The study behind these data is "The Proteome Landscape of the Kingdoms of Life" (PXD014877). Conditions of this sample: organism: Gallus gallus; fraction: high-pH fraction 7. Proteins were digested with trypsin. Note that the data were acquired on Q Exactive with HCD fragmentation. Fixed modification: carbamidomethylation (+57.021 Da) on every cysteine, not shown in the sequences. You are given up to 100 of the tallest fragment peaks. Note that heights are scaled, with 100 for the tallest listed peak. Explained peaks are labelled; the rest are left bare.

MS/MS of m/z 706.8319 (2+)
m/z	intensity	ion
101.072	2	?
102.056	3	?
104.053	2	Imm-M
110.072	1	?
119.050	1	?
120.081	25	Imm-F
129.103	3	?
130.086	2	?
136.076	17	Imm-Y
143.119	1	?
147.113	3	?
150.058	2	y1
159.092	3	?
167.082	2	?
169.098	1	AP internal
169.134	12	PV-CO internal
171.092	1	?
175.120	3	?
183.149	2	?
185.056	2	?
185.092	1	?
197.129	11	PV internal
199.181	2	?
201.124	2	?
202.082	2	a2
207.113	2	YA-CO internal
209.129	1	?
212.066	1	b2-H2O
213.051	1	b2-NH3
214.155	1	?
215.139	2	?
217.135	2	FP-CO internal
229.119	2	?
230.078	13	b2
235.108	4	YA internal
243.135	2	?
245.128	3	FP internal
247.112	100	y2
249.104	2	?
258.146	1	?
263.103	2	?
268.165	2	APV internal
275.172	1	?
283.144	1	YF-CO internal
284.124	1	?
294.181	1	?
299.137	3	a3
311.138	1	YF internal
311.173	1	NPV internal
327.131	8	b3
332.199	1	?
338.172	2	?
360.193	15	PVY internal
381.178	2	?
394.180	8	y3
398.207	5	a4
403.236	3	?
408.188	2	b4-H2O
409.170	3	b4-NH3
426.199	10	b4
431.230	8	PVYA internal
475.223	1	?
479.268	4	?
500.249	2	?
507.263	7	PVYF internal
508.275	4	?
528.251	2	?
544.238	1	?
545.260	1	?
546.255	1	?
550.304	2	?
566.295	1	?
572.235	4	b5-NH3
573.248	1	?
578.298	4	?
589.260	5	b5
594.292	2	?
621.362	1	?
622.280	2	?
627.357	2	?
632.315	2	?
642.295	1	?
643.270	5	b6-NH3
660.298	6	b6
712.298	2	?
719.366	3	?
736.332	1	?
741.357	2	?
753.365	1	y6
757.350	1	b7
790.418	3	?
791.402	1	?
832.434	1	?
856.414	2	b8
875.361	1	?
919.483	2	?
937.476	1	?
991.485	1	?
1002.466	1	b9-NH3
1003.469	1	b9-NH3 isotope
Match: DNPVYAPVYFPM (99%)
Mods: none | Molecular formula: C68H93N13O18S | Mass error: +0.7 ppm | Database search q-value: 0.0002 | Source protein: Heme oxygenase 1 (HMOX1, P14791) | Position in protein: 73-84 | Species: Gallus gallus | Neutral mass: 1411.649 Da | Specificity: one end was not made by the enzyme